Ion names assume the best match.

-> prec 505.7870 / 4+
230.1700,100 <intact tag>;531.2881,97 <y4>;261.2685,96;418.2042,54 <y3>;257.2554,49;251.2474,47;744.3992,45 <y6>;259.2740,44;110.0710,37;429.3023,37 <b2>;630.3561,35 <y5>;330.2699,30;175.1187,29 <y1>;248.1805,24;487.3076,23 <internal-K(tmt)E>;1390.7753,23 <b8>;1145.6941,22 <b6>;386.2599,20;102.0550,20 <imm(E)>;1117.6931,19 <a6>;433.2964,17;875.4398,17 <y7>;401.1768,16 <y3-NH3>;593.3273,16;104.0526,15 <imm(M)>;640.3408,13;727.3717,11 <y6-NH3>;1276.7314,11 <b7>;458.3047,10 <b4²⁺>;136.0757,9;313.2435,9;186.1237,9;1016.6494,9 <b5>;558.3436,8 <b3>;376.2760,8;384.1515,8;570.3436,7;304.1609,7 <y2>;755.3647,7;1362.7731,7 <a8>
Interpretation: AK(tmt)EK(tmt)TEMNVLNER
Chance of being right: 99%
Mods: a TMT 6/10/11-plex tag on K2 and a TMT 6/10/11-plex tag on K4; Chemical formula: C80[13C]8H152N22[15N]2O27S; Calculated monoisotopic mass: 2019.1189 Da; Mass error: +0.0 ppm; Intensity explained: 58%; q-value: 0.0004; From protein: Uncharacterized protein (MGAL_10B077567, A0A8B6HIW0); Protein positions: 79-91; Protein's organism: Mytilus galloprovincialis; Order taken from the database: A1-K2

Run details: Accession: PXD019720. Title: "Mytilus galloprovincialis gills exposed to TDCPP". The sample was prepared from Mytilus galloprovincialis. Conditions of this sample: run type: fraction series; material: gills; mixed conditions: control, solvent control (acetone) and TDCPP 10 µg/L at 7 and 28 days; extract: high pH reversed-phase peptide fraction; fraction: fraction 8. Protease for the digest: trypsin. Run on LTQ Orbitrap Elite.